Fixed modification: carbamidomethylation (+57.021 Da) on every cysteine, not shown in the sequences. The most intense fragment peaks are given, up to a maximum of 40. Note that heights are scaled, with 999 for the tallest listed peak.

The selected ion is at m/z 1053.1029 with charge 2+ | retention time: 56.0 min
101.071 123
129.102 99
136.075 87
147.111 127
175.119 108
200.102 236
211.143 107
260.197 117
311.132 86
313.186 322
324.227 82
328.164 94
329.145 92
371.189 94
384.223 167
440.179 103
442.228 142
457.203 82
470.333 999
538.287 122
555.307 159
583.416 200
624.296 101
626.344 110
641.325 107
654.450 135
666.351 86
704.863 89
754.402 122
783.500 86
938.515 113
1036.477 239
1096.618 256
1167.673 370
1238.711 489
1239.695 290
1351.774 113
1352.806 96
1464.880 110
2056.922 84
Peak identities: Imm-Q at 101.071, y1-18 at 129.102, y1 at 147.111, internal AQ at 200.102, internal LP at 211.143, y2 at 260.197, internal AQE-18 at 311.132, b3 at 313.186, internal LPL at 324.227, internal QAQ at 328.164, internal AQE at 329.145, internal QEL at 371.189, b4 at 384.223, internal AQEL at 442.228, internal QAQE at 457.203, y4 at 470.333, y5 at 583.416, b6-17 at 624.296, b6 at 641.325, y6 at 654.450, b7 at 754.402, y7 at 783.500, b9 at 938.515, y11 at 1096.618, y12 at 1167.673, y13 at 1238.711, y14 at 1351.774, y15 at 1464.880
Interpretation: LAQAQELLAAGNAAEALPLLK [99%]
Theoretical neutral mass: 2104.1892 Da
Mass error: +1.0 ppm
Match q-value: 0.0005
Precursor neutral mass: 2104.191 Da
Order not shown by the fragments: L1-Q3, Q5-E6, G11-A14, P18-L19

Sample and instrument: Digested with trypsin. The spectra were recorded on Q Exactive HF-X.